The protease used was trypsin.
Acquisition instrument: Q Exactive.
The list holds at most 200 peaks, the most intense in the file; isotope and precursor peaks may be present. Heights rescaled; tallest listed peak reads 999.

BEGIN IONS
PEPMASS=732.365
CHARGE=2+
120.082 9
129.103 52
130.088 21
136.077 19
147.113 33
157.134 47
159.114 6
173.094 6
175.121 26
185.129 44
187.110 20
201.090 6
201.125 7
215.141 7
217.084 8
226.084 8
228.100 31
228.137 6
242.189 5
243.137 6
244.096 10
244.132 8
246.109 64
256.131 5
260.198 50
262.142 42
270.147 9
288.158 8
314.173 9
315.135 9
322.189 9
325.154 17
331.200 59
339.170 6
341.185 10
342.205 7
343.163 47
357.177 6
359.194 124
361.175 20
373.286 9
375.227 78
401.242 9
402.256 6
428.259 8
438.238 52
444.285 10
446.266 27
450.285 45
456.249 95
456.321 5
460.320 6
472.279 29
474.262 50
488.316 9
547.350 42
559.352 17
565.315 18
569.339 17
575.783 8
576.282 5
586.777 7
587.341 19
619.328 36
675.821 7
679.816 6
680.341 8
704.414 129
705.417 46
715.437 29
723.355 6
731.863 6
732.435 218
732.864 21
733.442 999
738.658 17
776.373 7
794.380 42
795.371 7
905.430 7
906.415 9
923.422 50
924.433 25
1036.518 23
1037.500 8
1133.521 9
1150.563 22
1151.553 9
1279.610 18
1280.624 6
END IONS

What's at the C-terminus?
Lysine, symbol K.

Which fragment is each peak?
- 120.082: imm F
- 129.103: y1-H2O
- 130.088: y1-NH3
- 147.113: y1
- 157.134: a2
- 185.129: b2
- 314.173: b3
- 339.170: internal ENL-H2O
- 357.177: internal ENL
- 450.285: y3
- 565.315: y4
- 575.783: y9++
- 576.282: y9++ M+1
- 675.821: y11++
- 680.341: y5
- 723.355: precursor-H2O++
- 776.373: y6-H2O
- 794.380: y6
- 905.430: y7-H2O
- 906.415: y7-NH3
- 923.422: y7
- 924.433: y7 M+1
- 1036.518: y8
- 1133.521: y9-NH3
- 1150.563: y9
- 1279.610: y10
- 1280.624: y10 M+1

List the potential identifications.
LAENLENDDFRK, confident, 99%

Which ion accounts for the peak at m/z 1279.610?
The ion y10 gives the peak at m/z 1279.610; it corresponds to the last 10 residues (ENLENDDFRK), charge 1+.

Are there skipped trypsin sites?
1; cleavage was missed after R11.

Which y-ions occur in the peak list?
y1, y3, y4, y5, y6, y7, y8, y9, y10 and y11.